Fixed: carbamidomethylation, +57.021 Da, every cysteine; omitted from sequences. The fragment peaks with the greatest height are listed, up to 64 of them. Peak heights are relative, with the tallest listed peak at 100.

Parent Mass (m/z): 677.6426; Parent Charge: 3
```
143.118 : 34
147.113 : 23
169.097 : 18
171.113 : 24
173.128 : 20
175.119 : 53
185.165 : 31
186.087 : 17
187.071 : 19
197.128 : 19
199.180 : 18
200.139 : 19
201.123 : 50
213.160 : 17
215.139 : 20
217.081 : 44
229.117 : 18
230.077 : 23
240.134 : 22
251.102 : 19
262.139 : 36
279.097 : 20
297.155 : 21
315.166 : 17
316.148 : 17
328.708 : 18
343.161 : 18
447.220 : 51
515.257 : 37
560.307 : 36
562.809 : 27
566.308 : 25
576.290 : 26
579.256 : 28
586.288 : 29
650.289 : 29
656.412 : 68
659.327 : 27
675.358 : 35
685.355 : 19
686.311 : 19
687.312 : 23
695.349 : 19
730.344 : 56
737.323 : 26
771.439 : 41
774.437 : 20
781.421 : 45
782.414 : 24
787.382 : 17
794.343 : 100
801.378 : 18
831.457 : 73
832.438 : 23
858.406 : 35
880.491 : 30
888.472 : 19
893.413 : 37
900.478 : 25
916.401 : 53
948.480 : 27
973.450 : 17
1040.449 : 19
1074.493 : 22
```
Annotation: y1 +R 175.119, y4 +EM(ox)Q 579.256, y5 +A 650.289, y6 +S 737.323, y7 +G 794.343, y8 +V 893.413, y9 +M(ox) 1040.449, b2 +TD 217.081, b3 +V 316.148, b6 +TEL 659.327, y4-CH4SO 515.257, y7-CH4SO 730.344, internal VGSA 315.166, internal ELFG 447.220
Leading candidate: TDVTELFGQM(ox)VGSAEM(ox)QR - very strong
Explained intensity: 29%
Cleavages seen: 10 of 17
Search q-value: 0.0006
Precursor neutral mass: 2029.906 Da

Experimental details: Peptides were generated by digestion with trypsin. Acquired on Q Exactive with HCD.